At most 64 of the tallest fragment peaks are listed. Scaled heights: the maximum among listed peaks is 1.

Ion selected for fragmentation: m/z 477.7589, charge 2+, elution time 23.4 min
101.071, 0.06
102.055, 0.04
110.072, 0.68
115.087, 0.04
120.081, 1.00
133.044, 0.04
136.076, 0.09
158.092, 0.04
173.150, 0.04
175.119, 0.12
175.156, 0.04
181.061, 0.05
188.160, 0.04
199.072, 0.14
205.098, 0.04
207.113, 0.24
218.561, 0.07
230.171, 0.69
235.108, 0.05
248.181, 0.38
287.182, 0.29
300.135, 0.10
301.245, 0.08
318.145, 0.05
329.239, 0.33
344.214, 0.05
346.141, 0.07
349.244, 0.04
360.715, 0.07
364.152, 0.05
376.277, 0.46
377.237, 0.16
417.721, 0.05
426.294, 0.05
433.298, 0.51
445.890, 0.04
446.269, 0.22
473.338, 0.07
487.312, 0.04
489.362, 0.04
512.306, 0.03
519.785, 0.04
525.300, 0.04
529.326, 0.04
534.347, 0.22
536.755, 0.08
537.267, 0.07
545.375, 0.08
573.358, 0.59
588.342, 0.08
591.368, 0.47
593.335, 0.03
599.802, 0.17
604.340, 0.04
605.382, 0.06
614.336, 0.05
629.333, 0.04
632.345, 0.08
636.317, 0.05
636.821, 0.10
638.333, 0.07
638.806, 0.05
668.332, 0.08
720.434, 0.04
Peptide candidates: {"(ac)-SSFGTGK(tmt)": "very strong"}
Molecular formula: C39[13C]4H68N9[15N]O14; Calculated mass: 953.5021 Da; Mass error: +1.2 ppm; Taxon: Rattus norvegicus; Neutral mass: 953.503 Da; Stretches of unproven order: S1-F3
Annotated peaks: 376.277 -> y1 | 433.298 -> y2 | 534.347 -> y3 | 591.368 -> y4 | 364.152 -> b3 | 573.358 -> y4-H2O | 287.182 -> y4-H2O++ | 720.434 -> y5-H2O | 360.715 -> y5-H2O++ | 199.072 -> b2-H2O | 346.141 -> b3-H2O | 102.055 -> a1 | 205.098 -> internal FG | 207.113 -> internal SF-CO | 235.108 -> internal SF | 120.081 -> imm. F | 230.171 -> whole tag

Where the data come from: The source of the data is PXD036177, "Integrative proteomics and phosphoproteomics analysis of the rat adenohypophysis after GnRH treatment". Source organism: Rattus norvegicus. Sample conditions: material: adenohypophysis; multiplexed conditions: negative control and GnRH (gonadorelin) treated. Peptides were produced with trypsin as the protease. Mass spectrometer Q Exactive HF, fragmentation HCD.